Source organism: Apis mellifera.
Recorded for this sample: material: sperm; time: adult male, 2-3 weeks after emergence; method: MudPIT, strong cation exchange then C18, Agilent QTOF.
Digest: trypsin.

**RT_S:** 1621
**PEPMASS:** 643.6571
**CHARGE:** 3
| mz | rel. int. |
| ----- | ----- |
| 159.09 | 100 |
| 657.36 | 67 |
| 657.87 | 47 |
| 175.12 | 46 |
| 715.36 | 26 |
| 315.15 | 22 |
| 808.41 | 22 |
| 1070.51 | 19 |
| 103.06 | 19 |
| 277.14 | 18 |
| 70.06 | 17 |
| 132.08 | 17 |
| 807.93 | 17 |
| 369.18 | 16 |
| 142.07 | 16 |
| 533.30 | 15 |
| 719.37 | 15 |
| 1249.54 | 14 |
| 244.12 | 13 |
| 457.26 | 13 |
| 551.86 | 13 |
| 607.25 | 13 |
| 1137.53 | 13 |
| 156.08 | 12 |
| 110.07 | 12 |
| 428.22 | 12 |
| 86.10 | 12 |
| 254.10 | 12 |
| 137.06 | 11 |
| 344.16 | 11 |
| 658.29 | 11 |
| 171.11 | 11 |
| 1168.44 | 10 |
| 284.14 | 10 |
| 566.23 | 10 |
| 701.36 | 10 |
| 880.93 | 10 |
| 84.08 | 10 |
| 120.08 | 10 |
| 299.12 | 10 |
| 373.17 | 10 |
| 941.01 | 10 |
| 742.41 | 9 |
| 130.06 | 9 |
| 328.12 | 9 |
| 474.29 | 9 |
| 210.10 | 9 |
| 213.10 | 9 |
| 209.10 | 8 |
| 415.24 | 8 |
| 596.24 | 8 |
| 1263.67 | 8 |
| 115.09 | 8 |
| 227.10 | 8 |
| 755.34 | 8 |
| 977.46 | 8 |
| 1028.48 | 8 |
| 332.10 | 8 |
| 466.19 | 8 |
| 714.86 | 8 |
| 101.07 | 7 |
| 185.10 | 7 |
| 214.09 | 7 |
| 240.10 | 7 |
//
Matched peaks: y1 +R (175.12), y4 +ALD (474.29), y7 +GST (719.37), y12^2 (657.36), y13^2 +D (714.86), y14^2 +W (807.93), b3 +AGW (315.15), y4-NH3 (457.26), y7-H2O (701.36), b14-NH3^2 (755.34), a2 (101.07), int(PDR) (369.18), immonium P (70.06), immonium L/I (86.10), immonium W (159.09), y12^2 M+1 (657.87)
Sequence: AGWWDPDRIIGSTALDR [highly likely, 90%]
Mods: none; Mass error: -2.4 ppm; Matched intensity: 43%; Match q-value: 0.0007; Cleavage: one end was not made by the enzyme